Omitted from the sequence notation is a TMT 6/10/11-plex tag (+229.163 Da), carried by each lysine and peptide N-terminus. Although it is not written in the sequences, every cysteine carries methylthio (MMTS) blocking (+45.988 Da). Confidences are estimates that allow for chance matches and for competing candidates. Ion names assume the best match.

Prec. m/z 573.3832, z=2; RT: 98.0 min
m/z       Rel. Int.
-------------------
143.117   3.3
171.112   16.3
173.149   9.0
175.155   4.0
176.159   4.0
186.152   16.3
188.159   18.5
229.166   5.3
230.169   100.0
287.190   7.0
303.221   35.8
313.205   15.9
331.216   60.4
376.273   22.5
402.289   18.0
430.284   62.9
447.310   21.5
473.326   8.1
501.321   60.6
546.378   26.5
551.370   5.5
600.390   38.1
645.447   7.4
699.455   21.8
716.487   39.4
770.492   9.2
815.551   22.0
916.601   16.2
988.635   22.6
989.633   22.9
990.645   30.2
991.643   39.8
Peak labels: y1+ (376.273), y2+ (447.310), y3+ (546.378), y4+ (645.447), y5+ (716.487), y6+ (815.551), b1+ (331.216), b2+ (430.284), b3+ (501.321), b4+ (600.390), b5+ (699.455), b6+ (770.492), a1+ (303.221), a2+ (402.289), a3+ (473.326), internal VA-CO (143.117), internal VA (171.112), cleaved tag (230.169)
Best candidate: TVAVVAK, very strong, 99%
Formula: C47[13C]8H98N10[15N]2O13
Error: -5.8 ppm
Explained intensity: 73%
Protein's organism: Rattus norvegicus
Measured neutral mass: 1144.752 Da

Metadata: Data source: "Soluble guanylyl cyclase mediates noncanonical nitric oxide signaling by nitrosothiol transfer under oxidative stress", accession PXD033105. The study's record names Mus musculus and Rattus norvegicus. Protease used: trypsin. Recorded on Q Exactive HF.